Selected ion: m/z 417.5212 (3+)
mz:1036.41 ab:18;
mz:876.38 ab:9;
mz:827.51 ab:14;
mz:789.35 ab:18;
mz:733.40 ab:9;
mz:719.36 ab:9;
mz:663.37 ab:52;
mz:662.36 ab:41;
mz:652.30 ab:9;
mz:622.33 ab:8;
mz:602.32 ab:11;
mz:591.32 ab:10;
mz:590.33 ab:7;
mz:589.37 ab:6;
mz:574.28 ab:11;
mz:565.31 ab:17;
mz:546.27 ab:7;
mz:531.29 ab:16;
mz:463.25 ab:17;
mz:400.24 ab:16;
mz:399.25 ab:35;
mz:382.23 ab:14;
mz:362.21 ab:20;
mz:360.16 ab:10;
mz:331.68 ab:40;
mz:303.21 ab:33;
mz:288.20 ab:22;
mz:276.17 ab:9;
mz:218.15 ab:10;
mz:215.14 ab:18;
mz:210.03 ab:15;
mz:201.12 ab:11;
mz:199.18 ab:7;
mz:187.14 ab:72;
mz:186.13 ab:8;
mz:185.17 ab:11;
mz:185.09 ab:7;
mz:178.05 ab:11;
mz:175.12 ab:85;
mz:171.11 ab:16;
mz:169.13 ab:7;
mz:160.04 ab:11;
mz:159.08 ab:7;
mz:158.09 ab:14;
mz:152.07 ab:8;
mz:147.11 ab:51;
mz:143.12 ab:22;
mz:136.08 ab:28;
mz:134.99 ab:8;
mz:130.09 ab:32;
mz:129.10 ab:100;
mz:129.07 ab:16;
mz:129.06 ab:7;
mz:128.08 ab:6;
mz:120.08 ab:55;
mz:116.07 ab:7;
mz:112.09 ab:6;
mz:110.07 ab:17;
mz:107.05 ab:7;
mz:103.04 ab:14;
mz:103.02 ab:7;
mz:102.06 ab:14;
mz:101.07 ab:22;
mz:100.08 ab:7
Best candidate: TLC(+57.02)SHDENFK (prob. 99%)
Chemical formula: C52H79N15O19S; Monoisotopic mass: 1249.5397 Da; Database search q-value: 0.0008; Taxon: Saccharomyces cerevisiae; Termini: one end was not made by the enzyme; Residues whose order the peaks leave open: T1-L2, D6-F9
Matched peaks:
- y(1), 147.11
- y(5), 652.30
- y(6), 789.35
- y(7), 876.38
- y(8), 1036.41
- b(2), 215.14
- y(1)-H2O, 129.10
- y(1)-NH3, 130.09
- y(2)-H2O, 276.17
- a(2), 187.14
- immonium E, 102.06
- immonium H, 110.07
- immonium F, 120.08

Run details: Organisms in this study: Chlamydomonas reinhardtii and Saccharomyces cerevisiae. Sample conditions: material: cell lysate; medium: full medium with 2% glucose; extract: GFP-Trap co-immunoprecipitation, on-bead tryptic digest. The peptides result from digestion with trypsin. The data come from Q Exactive HF. Fragments with a clear isotope pattern were recalculated as singly charged ions.